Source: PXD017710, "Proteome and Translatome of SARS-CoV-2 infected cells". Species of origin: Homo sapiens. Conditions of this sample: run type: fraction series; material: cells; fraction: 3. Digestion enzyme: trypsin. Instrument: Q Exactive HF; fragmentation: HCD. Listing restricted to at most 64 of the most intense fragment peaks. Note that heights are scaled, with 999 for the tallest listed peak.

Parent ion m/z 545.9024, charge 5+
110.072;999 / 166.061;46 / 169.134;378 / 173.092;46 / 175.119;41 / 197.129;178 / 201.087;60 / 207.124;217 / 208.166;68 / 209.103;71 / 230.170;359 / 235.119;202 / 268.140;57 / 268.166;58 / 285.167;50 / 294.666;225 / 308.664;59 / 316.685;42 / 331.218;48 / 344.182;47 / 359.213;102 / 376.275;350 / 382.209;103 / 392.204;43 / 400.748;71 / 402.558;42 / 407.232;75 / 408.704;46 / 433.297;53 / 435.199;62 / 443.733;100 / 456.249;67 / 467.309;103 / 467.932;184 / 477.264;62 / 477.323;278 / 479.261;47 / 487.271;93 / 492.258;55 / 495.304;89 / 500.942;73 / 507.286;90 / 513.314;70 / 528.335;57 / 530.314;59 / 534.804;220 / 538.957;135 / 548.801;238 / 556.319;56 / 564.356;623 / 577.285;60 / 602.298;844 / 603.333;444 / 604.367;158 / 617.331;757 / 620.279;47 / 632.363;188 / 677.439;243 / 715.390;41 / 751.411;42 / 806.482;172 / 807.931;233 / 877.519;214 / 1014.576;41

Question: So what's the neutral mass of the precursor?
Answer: That works out to 2724.476 Da: (m/z − 1.00728) × 5.

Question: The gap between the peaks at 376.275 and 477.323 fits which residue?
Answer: The two peaks differ by 101.048; this matches threonine (T), residue mass 101.048.

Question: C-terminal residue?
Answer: Lysine, symbol K.

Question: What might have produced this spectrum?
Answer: (tmt)-EQDQRPLHPVANPHAEISTK(tmt), 99%

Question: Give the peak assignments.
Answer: 110.072 is imm(H) | 169.134 is internal-PV-CO | 173.092 is internal-AE-CO | 197.129 is internal-PV | 201.087 is internal-AE | 207.124 is internal-HP-CO | 209.103 is internal-HA | 230.170 is cleaved tag | 235.119 is internal-HP | 268.166 is internal-PVA | 285.167 is internal-QR | 331.218 is a1 | 359.213 is b1 | 376.275 is y1 | 382.209 is internal-PVAN | 435.199 is internal-PHAE | 443.733 is b5++ | 477.264 is b10+++ | 477.323 is y2 | 479.261 is internal-PVANP | 487.271 is b2 | 492.258 is b6++ | 495.304 is internal-QRPL | 500.942 is b11+++ | 538.957 is b12+++ | 548.801 is b7++ | 556.319 is y8++ | 564.356 is y3 | 602.298 is b3 | 617.331 is b8++ | 677.439 is y4 | 715.390 is b10++ | 806.482 is y5 | 807.931 is b12++ | 877.519 is y6 | 1014.576 is y7

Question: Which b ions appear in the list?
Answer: b1, b2, b3, b5, b6, b7, b8, b10, b11 and b12.

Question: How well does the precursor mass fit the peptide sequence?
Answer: That is an error of +1.6 ppm, since the calculated m/z is 545.9015.

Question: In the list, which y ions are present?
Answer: y1, y2, y3, y4, y5, y6, y7 and y8.

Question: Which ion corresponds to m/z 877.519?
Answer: m/z: 877.519 | Ion: y6 | Description: the last 6 residues (AEISTK), charge 1+